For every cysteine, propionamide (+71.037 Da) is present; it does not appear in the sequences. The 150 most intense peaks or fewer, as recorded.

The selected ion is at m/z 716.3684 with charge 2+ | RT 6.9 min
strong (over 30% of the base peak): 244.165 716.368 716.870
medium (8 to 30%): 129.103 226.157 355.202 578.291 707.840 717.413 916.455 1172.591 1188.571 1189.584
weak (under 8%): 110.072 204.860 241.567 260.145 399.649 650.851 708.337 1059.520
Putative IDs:
1. MKQKENNSVEPK - high
Mods: none
Molecular formula: C59H102N18O21S
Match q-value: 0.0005
Protein match: Uncharacterized protein (SAMN02745219_01124, A0A1M6E705)
Measured neutral mass: 1430.722 Da
Peak labels: y1-18 = 129.103, y2-18 = 226.157, y2 = 244.165, b2 = 260.145, y3-18 = 355.202, y10-17^2 = 578.291, y11^2 = 650.851, p-17^2 = 707.840, p-17^2 iso1 = 708.337, p^2 = 716.368, p^2 iso1 = 716.870, y8 = 916.455, b9 = 1059.520, y10 = 1172.591, b10 = 1188.571, b10 iso1 = 1189.584

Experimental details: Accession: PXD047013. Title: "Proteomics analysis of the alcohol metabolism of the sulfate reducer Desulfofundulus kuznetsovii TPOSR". This sample is of Desulfofundulus sp. TPOSR origin. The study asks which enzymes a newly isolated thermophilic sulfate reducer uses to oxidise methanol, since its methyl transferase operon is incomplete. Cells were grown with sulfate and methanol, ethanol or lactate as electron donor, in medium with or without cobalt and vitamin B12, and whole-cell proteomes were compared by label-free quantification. Sample details: strain: TPOSR (DSM 110707); genome: GCF_011393055.1; material: cells; treatment: lactate (20 mM) as electron donor; time: mid-exponential phase. Protease: trypsin. Fragmentation: HCD; instrument: Orbitrap Exploris 480.